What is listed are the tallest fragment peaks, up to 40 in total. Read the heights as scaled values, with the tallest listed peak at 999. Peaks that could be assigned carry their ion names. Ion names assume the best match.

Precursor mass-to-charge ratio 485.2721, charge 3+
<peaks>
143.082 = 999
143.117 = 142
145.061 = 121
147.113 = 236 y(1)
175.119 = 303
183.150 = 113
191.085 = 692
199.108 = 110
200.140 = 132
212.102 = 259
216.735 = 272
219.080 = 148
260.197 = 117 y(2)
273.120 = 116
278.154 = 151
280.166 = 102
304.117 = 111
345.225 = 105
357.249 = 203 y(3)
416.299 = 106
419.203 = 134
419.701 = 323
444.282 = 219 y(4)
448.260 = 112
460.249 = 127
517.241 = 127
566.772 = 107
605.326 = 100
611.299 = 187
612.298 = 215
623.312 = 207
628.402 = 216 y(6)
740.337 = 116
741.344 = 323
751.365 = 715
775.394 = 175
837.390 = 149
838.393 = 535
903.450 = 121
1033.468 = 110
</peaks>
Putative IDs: {"VPRENTEAISPLK": "probable, 90%"}
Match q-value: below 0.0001; Protein match: Actin-like protein 6A (ACTL6A, A0AAA9S251); Taxon: Bos taurus; Order taken from the database: V1-E7, A8-I9

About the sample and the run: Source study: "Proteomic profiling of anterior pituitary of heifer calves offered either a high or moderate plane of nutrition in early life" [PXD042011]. The sample was sourced from Bos taurus. The sample: material: anterior pituitary; time: 21 weeks of age. The digestion used trypsin. Mass spectrometer: Q Exactive HF. Fragmentation method: HCD.